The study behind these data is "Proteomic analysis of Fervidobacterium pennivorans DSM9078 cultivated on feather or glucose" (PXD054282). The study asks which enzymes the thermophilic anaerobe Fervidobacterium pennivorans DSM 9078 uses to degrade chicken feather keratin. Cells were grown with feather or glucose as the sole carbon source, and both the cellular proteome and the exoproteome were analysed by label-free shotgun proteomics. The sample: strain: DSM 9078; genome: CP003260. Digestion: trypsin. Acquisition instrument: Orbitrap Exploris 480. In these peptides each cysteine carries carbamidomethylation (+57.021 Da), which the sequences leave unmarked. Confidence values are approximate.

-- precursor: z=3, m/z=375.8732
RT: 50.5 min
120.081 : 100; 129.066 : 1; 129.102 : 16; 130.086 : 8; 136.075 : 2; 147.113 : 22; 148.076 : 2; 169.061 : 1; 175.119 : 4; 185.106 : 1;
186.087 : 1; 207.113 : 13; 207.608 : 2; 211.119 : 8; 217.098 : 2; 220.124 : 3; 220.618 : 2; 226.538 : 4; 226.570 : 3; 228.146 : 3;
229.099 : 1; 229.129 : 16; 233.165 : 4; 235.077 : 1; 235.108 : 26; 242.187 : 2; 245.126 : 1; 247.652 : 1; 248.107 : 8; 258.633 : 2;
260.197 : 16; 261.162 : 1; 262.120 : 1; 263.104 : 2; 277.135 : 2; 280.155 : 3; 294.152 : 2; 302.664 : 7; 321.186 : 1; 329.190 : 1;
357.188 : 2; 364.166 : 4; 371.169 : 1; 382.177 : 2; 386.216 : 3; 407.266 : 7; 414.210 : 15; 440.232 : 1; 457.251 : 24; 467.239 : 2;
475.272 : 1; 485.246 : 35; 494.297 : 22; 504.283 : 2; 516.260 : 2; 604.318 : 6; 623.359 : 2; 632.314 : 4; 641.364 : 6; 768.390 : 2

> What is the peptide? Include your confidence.
AREGAFSFLK
Confidence in the match: confident

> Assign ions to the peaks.
120.081 -> imm F; 129.066 -> internal-GA; 129.102 -> y(1)-H2O; 130.086 -> y(1)-NH3; 147.113 -> y(1); 207.113 -> internal-FS-CO; 207.608 -> b(4)²⁺; 211.119 -> b(2)-NH3; 217.098 -> internal-FS-H2O; 228.146 -> b(2); 233.165 -> internal-FL-CO; 235.108 -> internal-FS; 242.187 -> y(2)-H2O; 247.652 -> y(4)²⁺; 260.197 -> y(2); 261.162 -> internal-FL; 321.186 -> y(5)²⁺; 329.190 -> a(3); 357.188 -> b(3); 364.166 -> internal-FSF-H2O; 382.177 -> internal-FSF; 386.216 -> a(4); 407.266 -> y(3); 414.210 -> b(4); 457.251 -> a(5); 467.239 -> b(5)-H2O; 485.246 -> b(5); 494.297 -> y(4); 604.318 -> a(6); 623.359 -> y(5)-H2O; 632.314 -> b(6); 641.364 -> y(5)

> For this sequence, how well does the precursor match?
The error is -0.1 ppm, given a calculated m/z of 375.8732.